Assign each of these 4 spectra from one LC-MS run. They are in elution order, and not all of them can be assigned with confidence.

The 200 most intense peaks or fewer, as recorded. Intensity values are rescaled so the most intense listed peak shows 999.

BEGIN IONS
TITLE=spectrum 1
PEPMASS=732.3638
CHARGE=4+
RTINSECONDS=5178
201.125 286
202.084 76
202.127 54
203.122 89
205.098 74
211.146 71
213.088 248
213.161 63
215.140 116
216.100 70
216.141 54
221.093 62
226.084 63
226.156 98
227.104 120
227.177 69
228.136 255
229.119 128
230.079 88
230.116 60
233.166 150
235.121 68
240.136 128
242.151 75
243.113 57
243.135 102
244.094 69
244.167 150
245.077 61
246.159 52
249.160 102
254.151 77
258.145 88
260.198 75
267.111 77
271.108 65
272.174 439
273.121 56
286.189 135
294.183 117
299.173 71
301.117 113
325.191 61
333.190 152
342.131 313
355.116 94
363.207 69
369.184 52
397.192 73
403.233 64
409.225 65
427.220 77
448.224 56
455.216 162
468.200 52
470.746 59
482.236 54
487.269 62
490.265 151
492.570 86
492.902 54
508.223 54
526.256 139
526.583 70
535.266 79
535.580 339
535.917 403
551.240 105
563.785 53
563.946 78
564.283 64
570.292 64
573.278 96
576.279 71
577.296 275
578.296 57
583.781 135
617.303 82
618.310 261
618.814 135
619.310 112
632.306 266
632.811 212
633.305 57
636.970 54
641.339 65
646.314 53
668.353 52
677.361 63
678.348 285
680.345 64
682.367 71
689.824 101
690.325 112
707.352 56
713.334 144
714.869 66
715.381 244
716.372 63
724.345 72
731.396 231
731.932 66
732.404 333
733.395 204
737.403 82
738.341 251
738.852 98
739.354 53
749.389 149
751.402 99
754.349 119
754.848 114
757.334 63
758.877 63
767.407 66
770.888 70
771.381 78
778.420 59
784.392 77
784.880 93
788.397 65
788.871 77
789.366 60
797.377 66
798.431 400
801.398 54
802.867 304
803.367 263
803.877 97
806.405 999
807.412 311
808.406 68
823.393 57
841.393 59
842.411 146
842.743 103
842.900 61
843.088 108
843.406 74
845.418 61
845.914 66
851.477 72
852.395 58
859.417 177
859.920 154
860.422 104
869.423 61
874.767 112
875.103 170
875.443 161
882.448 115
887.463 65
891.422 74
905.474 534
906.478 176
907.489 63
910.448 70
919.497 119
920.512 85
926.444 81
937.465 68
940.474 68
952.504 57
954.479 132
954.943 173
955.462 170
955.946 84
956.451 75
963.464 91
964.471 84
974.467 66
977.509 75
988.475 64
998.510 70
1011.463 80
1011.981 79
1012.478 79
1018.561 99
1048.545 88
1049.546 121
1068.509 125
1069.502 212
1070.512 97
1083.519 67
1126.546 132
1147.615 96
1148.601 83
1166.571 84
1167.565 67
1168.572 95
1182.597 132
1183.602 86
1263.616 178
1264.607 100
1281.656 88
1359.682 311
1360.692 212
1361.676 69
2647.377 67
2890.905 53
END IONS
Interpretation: [Formyl]-YLPPFRHEGFTGHPDEIVGATSSLDR, 0.25
Ions assigned:
ion	m/z
int. VGA	228.136
int. GAT	230.116
y2-17	273.121
int. PDE	342.131
y3	403.233
int. PDEI	455.216
y4	490.265
b8-17^2	526.256
y5	577.296
y5 isotope	578.296
b16^3	636.970
y6	678.348
y13^2	680.345
y7	749.389
b13^2	784.392
y8-18	788.397
y8	806.405
y8 isotope	807.412
y23^3	842.411
y23^3 isotope	842.743
y24^3	874.767
y24^3 isotope	875.103
y24^3 2nd isotope	875.443
y9-18	887.463
y9	905.474
y9 isotope	906.478
y9 2nd isotope	907.489
b16^2	954.943
y10	1018.561
y11	1147.615
b21-18^2	1166.571
y13	1359.682
y13 isotope	1360.692

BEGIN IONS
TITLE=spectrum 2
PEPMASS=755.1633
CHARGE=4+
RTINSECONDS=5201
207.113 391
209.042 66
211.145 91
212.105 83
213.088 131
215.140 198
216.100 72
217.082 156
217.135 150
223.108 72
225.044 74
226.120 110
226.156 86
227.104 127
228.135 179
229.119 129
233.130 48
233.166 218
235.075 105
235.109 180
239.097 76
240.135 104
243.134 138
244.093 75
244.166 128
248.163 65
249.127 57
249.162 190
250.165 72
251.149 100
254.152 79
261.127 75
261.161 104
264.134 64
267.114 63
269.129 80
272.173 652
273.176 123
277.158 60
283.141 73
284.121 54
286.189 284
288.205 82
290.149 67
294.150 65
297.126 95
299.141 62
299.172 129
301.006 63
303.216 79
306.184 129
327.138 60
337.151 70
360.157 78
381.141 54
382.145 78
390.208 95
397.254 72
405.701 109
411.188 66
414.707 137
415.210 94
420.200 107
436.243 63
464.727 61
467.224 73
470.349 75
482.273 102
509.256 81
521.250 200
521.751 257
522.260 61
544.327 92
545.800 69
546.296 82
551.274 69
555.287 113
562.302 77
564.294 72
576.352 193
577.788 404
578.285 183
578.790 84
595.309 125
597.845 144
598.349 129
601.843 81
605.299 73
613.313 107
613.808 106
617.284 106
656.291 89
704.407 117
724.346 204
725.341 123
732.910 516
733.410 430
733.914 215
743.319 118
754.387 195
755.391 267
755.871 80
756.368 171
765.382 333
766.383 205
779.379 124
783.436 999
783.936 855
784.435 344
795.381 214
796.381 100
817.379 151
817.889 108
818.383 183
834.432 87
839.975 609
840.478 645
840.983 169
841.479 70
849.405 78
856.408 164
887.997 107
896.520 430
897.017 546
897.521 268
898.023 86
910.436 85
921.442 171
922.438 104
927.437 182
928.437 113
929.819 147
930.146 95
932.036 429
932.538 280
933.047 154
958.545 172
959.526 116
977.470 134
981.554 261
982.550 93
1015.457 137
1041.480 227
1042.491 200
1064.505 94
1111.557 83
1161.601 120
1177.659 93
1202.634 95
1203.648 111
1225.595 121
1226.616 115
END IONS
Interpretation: AGSHGVM[Oxidation]SLANLALITGNVGRPNTGINPLR at M+1, 0.98
Molecular formula: C128H218N42O40S
Bonds covered: 16 of 29
Stretches of unproven order: A1-S3, H4-V6, N18-V19, G20-R21, P22-P28, L29-R30
Ions assigned:
ion	m/z
b3	216.100
y2	288.205
int. LAN	299.172
y4-17	482.273
b6	509.256
b11^2	521.250
b11^2 isotope	521.751
b12^2	577.788
b12^2 isotope	578.285
b12^2 2nd isotope	578.790
y11^2	597.845
y11^2 isotope	598.349
b13^2	613.313
b7	656.291
y13^2	704.407
y14^2	732.910
y14^2 isotope	733.410
y14^2 2nd isotope	733.914
b8	743.319
y15^2	783.436
y15^2 isotope	783.936
y15^2 2nd isotope	784.435
y16^2	839.975
y16^2 isotope	840.478
y16^2 2nd isotope	840.983
y16^2 3rd isotope	841.479
b9	856.408
y17-17^2	887.997
y17^2	896.520
y17^2 isotope	897.017
y17^2 2nd isotope	897.521
y17^2 3rd isotope	898.023
b10	927.437
b10 isotope	928.437
y18^2	932.036
y18^2 isotope	932.538
y18^2 2nd isotope	933.047
y9	981.554
y9 isotope	982.550
b11	1041.480
b11 isotope	1042.491
y11-17	1177.659
b13	1225.595

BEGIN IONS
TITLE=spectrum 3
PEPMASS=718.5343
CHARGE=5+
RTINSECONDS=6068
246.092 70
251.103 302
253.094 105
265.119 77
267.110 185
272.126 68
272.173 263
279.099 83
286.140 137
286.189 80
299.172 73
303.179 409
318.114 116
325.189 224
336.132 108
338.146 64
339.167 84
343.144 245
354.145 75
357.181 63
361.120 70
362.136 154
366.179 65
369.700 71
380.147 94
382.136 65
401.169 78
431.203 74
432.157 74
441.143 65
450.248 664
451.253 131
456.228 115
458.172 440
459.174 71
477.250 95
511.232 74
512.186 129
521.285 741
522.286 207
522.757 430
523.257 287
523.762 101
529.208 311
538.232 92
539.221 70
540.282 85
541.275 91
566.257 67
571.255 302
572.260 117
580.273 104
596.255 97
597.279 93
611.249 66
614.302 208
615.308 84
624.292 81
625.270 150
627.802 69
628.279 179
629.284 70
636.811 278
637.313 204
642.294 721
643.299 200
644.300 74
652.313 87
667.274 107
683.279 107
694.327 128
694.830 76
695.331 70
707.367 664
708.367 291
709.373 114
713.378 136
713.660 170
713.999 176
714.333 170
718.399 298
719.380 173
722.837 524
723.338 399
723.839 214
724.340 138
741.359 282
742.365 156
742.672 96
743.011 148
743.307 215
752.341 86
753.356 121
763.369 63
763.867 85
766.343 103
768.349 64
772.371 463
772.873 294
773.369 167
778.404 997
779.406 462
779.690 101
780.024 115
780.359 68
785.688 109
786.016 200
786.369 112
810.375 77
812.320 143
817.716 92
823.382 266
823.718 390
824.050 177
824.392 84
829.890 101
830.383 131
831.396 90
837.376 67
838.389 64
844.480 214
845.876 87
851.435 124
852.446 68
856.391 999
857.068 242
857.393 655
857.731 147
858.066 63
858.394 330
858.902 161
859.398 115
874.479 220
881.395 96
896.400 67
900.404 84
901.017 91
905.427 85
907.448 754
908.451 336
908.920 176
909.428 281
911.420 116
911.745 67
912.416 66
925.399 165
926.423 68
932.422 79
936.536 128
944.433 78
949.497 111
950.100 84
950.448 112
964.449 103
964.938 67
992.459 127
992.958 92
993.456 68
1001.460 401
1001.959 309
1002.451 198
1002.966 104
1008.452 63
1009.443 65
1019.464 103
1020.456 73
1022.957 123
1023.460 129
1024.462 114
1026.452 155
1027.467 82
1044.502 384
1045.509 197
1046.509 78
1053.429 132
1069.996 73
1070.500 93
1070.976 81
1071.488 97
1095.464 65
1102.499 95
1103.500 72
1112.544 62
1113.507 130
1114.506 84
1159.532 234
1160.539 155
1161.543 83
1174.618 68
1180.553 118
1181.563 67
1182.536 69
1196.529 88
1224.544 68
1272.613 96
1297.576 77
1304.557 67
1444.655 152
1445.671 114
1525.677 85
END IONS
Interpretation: LPNMDAVDYTLESHGQTGDVGDLDHEAWAFAGR at M+1, 0.99
Molecular formula: C155H227N43O54S
Bonds covered: 26 of 32
Stretches of unproven order: L1-N3, G15-Q16, T17-G18, A31-R33
Ions assigned:
ion	m/z
int. NM	246.092
int. DY-28	251.103
int. DH	253.094
int. YT	265.119
int. HE	267.110
int. GDV	272.126
int. DY	279.099
int. DAV	286.140
y3	303.179
int. MDA	318.114
b3	325.189
int. ESH-18	336.132
int. HEA	338.146
int. PNM	343.144
int. ESH	354.145
int. NMD	361.120
int. DYT-18	362.136
int. LDH	366.179
int. DYT	380.147
int. DHE	382.136
int. DAVD	401.169
int. NMDA	432.157
y4	450.248
y4 isotope	451.253
b4	456.228
int. PNMD	458.172
int. PNMD isotope	459.174
y5	521.285
y5 isotope	522.286
y9^2	522.757
y9^2 isotope	523.257
y9^2 2nd isotope	523.762
int. PNMDA	529.208
b5	571.255
b5 isotope	572.260
y10^2	580.273
a6	614.302
a6 isotope	615.308
b6-17	625.270
y11-18^2	627.802
int. PNMDAV	628.279
int. PNMDAV isotope	629.284
y11^2	636.811
y11^2 isotope	637.313
b6	642.294
b6 isotope	643.299
b6 2nd isotope	644.300
y12^2	694.327
y12^2 isotope	694.830
y12^2 2nd isotope	695.331
y6	707.367
y6 isotope	708.367
y6 2nd isotope	709.373
y20^3	713.660
y20^3 isotope	713.999
y20^3 2nd isotope	714.333
y13^2	722.837
y13^2 isotope	723.338
y13^2 2nd isotope	723.839
y13^2 3rd isotope	724.340
b7	741.359
b7 isotope	742.365
y21^3	742.672
y21^3 isotope	743.011
y14-18^2	763.369
y14-18^2 isotope	763.867
y14^2	772.371
y14^2 isotope	772.873
y14^2 2nd isotope	773.369
y7	778.404
y7 isotope	779.406
y22^3	785.688
y22^3 isotope	786.016
y23^3	823.382
y23^3 isotope	823.718
y23^3 2nd isotope	824.050
y23^3 3rd isotope	824.392
y15^2	829.890
b8	856.391
y24^3	857.068
b8 isotope	857.393
b8 2nd isotope	858.394
b8 3rd isotope	859.398
y17-17^2	900.404
y8	907.448
y8 isotope	908.451
y17^2	908.920
y17^2 isotope	909.428
y25^3	911.420
y19-18^2	992.459
y19-18^2 isotope	992.958
y19-18^2 2nd isotope	993.456
y19^2	1001.460
y19^2 isotope	1001.959
b9	1019.464
b19^2	1022.957
b19^2 isotope	1023.460
y9	1044.502
y9 isotope	1045.509
y9 2nd isotope	1046.509
y20^2	1069.996
y20^2 isotope	1070.500
b10-18	1102.499
b10-18 isotope	1103.500
y21^2	1113.507
y10	1159.532
y10 isotope	1160.539
y10 2nd isotope	1161.543
y11	1272.613
y13	1444.655
y13 isotope	1445.671
b28-17^2	1525.677

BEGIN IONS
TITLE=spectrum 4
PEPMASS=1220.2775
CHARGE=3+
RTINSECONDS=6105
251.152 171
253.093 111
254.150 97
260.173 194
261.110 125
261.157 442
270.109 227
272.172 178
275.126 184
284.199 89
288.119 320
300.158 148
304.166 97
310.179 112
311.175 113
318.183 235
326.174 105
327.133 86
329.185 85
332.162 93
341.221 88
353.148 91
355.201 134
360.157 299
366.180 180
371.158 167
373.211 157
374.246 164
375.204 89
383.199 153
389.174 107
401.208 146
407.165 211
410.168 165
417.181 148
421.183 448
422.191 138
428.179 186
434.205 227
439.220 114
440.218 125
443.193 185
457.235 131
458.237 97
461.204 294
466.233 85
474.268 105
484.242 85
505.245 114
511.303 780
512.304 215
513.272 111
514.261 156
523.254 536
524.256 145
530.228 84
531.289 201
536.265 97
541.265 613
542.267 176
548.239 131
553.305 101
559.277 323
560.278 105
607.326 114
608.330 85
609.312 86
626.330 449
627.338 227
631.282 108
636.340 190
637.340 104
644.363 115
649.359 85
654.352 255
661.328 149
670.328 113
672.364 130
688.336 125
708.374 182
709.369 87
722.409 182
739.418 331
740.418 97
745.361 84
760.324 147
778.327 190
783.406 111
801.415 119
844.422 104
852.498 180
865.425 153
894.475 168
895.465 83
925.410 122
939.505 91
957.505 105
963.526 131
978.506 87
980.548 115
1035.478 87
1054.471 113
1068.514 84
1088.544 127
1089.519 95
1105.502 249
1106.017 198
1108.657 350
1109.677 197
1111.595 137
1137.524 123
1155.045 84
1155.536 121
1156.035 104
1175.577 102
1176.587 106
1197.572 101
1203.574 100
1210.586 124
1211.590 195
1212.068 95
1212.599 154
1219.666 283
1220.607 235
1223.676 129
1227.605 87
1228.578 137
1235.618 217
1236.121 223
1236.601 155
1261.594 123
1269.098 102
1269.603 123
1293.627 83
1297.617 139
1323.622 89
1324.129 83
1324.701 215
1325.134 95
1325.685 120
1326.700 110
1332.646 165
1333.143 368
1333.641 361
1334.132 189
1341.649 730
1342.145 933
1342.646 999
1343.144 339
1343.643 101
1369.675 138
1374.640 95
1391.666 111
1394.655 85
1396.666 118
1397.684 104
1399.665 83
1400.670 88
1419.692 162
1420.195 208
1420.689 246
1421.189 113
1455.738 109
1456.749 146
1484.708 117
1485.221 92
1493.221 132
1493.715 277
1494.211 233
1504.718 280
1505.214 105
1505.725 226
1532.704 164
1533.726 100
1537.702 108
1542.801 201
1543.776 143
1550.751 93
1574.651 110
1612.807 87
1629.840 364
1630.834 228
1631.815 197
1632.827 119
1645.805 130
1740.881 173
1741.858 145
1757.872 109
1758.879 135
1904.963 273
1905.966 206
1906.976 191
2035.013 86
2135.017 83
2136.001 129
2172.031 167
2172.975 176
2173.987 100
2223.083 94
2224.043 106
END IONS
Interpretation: GTTEGLIFGVPDFTSTEFQSSMTDKQIIDHINK at M+2, 0.98
Molecular formula: C161H250N40O55S
Bonds covered: 19 of 32
Stretches of unproven order: G1-E4, G5-L6, G9-V10, P11-D12, F13-E17, S21-T23, N32-K33
Ions assigned:
ion	m/z
int. HI	251.152
int. DH	253.093
int. GVP	254.150
y2	261.157
int. TEG-18	270.109
int. GLI	284.199
int. TEG	288.119
int. EGL	300.158
int. FGV	304.166
int. IFG	318.183
int. PDF	360.157
int. IDH	366.180
b4-18	371.158
y3	374.246
b4	389.174
int. TEGL	401.208
int. SSMT	407.165
b5-18	428.179
int. PDFT	461.204
y4	511.303
y4 isotope	512.304
b6-18	541.265
b6-18 isotope	542.267
int. PDFTS	548.239
b6	559.277
b6 isotope	560.278
y5-17	609.312
y5	626.330
y5 isotope	627.338
a7	644.363
b7-18	654.352
b7	672.364
y6	739.418
y6 isotope	740.418
b8-18	801.415
y7	852.498
b10-18	957.505
y8-17	963.526
y8	980.548
y9	1108.657
y10	1223.676
y21^2	1235.618
y21^2 isotope	1236.121
y23-18^2	1332.646
y23-17^2	1333.143
y23-17^2 isotope	1333.641
y23-17^2 2nd isotope	1334.132
y23^2	1341.649
y23^2 isotope	1342.145
y23^2 2nd isotope	1342.646
y23^2 3rd isotope	1343.144
b26-17^2	1394.655
y25^2	1419.692
y25^2 isotope	1420.195
y25^2 2nd isotope	1420.689
y25^2 3rd isotope	1421.189
y26-17^2	1484.708
y26-17^2 isotope	1485.221
y26^2	1493.221
y26^2 isotope	1493.715
y26^2 2nd isotope	1494.211
y13	1542.801
y14-17	1612.807
y14	1629.840
y14 isotope	1630.834
y15-17	1740.881
y15	1757.872
y15 isotope	1758.879
y16	1904.963
y16 isotope	1905.966
y16 2nd isotope	1906.976

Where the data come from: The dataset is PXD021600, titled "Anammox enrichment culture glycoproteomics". Species in the dataset: Candidatus Kuenenia stuttgartensis and Candidatus Brocadia sapporoensis. The sample: material: enrichment culture biomass. Digestion enzyme: trypsin. Instrument: Q Exactive; fragmentation: HCD.